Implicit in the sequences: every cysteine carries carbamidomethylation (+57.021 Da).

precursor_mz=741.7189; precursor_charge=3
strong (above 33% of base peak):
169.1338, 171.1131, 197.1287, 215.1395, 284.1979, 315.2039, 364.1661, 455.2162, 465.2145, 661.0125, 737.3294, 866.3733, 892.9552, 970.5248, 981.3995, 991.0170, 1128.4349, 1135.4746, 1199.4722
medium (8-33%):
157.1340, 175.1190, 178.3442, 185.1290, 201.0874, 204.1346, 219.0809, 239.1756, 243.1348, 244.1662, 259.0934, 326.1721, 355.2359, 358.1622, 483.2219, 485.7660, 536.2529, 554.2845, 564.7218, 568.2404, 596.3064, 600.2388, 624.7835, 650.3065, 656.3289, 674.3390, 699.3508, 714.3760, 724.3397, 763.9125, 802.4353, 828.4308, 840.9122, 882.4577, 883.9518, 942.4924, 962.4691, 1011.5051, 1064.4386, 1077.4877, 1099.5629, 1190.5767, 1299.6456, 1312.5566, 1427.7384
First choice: EIPVEEVKAEEPAKTEEPAK
Probability correct: 99%
Modified residues: none; Monoisotopic mass: 2222.1318 Da; Bond coverage: 12 of 19; Stretches of unproven order: E1-I2, A9-E10, P12-A13, T15-E17, P18-K20
Peaks accounted for: 215.1395 -> a2 | 243.1348 -> b2 | 315.2039 -> y3 | 326.1721 -> internal PVE | 358.1622 -> internal VEE | 455.2162 -> internal PVEE | 485.7660 -> y9++ | 554.2845 -> b10-NH3++ | 656.3289 -> y6-H2O | 661.0125 -> y18+++ | 674.3390 -> y6 | 714.3760 -> y13++ | 763.9125 -> y14++ | 802.4353 -> y7 | 828.4308 -> y15++ | 883.9518 -> y16-H2O++ | 892.9552 -> y16++ | 942.4924 -> y17++ | 970.5248 -> y9 | 991.0170 -> y18++ | 1099.5629 -> y10 | 1299.6456 -> y12 | 1427.7384 -> y13

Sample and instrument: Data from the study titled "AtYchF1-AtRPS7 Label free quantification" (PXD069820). Organism: Arabidopsis thaliana. The sample: material: whole seedlings; time: 11 days old. The peptides result from digestion with trypsin. Fragmentation by HCD; spectra measured on Orbitrap Fusion Lumos.